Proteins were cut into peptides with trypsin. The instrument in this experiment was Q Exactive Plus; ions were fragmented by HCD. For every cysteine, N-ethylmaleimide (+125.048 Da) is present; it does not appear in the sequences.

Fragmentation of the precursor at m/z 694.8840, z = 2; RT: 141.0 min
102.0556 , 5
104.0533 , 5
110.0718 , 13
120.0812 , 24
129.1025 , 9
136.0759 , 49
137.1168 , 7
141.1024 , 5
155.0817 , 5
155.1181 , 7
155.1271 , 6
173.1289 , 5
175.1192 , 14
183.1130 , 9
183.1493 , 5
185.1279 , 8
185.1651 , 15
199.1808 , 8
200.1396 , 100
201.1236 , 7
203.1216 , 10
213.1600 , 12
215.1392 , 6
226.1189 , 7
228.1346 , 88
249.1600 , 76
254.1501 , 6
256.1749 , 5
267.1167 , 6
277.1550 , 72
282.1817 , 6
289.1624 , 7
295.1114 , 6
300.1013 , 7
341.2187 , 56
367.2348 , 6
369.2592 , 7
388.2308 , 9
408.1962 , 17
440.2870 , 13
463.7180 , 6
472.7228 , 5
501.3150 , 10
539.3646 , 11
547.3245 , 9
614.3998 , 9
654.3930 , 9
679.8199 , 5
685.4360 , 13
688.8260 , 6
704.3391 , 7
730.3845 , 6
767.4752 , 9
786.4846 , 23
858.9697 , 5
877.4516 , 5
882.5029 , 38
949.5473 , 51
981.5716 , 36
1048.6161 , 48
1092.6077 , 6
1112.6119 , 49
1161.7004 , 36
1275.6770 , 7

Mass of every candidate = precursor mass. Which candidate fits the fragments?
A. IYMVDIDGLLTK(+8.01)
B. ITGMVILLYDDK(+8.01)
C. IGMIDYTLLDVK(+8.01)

Chosen: A (IYMVDIDGLLTK(+8.01)).

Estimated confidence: almost certain
Fragment annotation: {"imm M": 104.0533, "imm Y": 136.0759, "y1-18": 137.1168, "y1": 155.1271, "a2": 249.1600, "y2": 256.1749, "b2": 277.1550, "y3": 369.2592, "b3": 408.1962, "y5": 539.3646, "y6": 654.3930, "y7": 767.4752, "y8": 882.5029, "y9": 981.5716, "y10": 1112.6119, "y11": 1275.6770}